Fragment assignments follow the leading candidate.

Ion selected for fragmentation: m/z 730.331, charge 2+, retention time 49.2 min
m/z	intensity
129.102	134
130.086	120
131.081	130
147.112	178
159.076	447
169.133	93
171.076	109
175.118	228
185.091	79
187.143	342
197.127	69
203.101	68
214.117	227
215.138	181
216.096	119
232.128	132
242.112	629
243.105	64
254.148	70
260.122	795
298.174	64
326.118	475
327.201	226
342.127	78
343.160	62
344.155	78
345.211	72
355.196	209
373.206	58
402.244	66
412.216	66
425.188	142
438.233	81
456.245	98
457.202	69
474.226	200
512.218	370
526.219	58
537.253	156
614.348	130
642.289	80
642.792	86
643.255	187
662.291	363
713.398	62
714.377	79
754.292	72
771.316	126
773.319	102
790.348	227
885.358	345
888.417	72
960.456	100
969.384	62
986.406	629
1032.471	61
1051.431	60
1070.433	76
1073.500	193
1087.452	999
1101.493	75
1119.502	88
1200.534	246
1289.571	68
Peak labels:
y1	175.118
y2	326.118
y3	425.188
y4	512.218
y5	643.255
y6	771.316
y7	885.358
y8	986.406
y9	1087.452
y10	1200.534
b2	159.076
b3	260.122
b4	373.206
y6-NH3	754.292
y8-NH3	969.384
y9-NH3	1070.433
y11-H2O 2+	642.289
y11-NH3 2+	642.792
b3-H2O	242.112
b4-H2O	355.196
b5-H2O	456.245
a2	131.081
a3	232.128
a4	345.211
internal TT-H2O	185.091
internal TL-CO	187.143
internal TL-H2O	197.127
internal TT	203.101
internal TL	215.138
internal TN	216.096
internal TNQ	344.155
ID: TGTLTTNQMSVC[Trioxidation]R
Probability correct: 0.90
Mods: trioxidation on C12
Calculated mass: 1458.6443 Da
Backbone bonds with an ion: 11 of 12
Observed mass: 1458.647 Da
Stretches of unproven order: T1-G2

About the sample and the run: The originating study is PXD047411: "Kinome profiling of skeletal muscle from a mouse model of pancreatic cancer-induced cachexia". Sample from Mus musculus. The sample: strain: C57BL/6J; material: quadriceps muscle; extract: multiplexed kinase inhibitor bead enrichment. Digestion enzyme: trypsin. MS2 spectra: HCD, acquired on Q Exactive HF.